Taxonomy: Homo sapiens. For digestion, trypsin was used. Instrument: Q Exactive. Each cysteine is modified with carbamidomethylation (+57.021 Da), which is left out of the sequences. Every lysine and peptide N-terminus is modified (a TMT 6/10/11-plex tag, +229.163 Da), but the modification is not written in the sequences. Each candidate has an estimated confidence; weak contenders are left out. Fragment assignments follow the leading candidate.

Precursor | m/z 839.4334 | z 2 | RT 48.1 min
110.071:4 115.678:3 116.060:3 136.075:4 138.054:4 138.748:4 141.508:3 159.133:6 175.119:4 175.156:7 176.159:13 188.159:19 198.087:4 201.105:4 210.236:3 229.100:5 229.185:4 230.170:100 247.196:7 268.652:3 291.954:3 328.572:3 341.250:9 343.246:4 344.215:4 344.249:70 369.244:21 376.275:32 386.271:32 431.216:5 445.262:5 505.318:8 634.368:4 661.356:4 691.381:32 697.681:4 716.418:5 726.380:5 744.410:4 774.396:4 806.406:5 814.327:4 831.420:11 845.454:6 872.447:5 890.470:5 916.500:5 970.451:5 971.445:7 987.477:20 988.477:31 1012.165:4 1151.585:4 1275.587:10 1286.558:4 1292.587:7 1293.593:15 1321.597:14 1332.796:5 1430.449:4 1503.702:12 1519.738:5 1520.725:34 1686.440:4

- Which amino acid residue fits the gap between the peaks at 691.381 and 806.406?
  Peak-to-peak difference 115.025; matches aspartate (D), residue mass 115.027.

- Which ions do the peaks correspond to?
  y1 +K (376.275), y2 +E (505.318), y4 +GE (691.381), y5 +D (806.406), y9 (1292.587), b1 +R (386.271), b5 (872.447), b6 +D (987.477), b4-17 (726.380), b6-17 (970.451), whole tag (230.170)

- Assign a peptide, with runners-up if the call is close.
  1) RPMEEDGEEK [very high]

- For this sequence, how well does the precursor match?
  m/z calculated: 839.4295. Resulting error: +4.6 ppm.

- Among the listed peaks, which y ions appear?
  y1, y2, y4, y5 and y9.

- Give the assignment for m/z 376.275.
  m/z 376.275 is assigned as y1, that is, the last residue (K), charge 1+.